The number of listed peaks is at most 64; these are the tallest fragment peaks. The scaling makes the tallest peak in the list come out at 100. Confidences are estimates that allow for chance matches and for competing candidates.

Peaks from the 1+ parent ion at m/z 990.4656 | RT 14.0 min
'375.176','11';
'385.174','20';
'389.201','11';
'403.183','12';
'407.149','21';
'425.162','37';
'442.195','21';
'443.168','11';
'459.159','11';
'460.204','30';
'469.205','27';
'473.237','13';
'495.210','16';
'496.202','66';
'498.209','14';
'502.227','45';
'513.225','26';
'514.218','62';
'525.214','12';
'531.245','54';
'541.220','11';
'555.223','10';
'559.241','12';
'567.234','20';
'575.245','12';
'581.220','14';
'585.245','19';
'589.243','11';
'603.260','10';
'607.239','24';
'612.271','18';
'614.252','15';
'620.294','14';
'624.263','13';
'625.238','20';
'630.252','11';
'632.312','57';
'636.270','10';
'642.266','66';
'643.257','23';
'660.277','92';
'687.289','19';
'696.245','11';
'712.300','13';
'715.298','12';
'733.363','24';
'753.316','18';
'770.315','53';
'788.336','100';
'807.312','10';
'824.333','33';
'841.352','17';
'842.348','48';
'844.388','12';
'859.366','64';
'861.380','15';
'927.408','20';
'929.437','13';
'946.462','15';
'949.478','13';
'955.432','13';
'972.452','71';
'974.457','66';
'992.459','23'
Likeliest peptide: QETTAEQAL (99%)
Modifications: none; Calculated monoisotopic mass: 989.4666 Da; Mass error: -8.3 ppm; Share of listed intensity explained: 50%; Bond coverage: 7 of 8; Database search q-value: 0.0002; From protein: Rab11 family-interacting protein 4 (RAB11FIP4, Q86YS3); Position in protein: 389-397; Neutral mass: 989.458 Da; Order taken from the database: Q1-E2
Fragment ions: 788.34 b7, 660.28 b6, 972.45 p-18, 642.27 b6-18, 859.37 b8, 514.22 b5-17, 632.31 y6, 531.25 b5, 770.32 b7-18, 842.35 b8-17, 460.20 b4, 513.23 b5-18, 733.36 y7, 643.26 b6-17, 442.20 b4-18, 841.35 b8-18, 403.18 ETTA internal, 844.39 y8-18, 443.17 b4-17

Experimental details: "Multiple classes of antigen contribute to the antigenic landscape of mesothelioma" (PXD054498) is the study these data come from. Sample source (organism): Homo sapiens. Sample details: material: pleural effusion cells; clinical group: epithelioid malignant pleural mesothelioma; extract: HLA class I peptides (W6/32 immunoprecipitation). A protease was not used on the sample before the peptides were measured. The instrument used was Bruker Daltonics timsTOF series.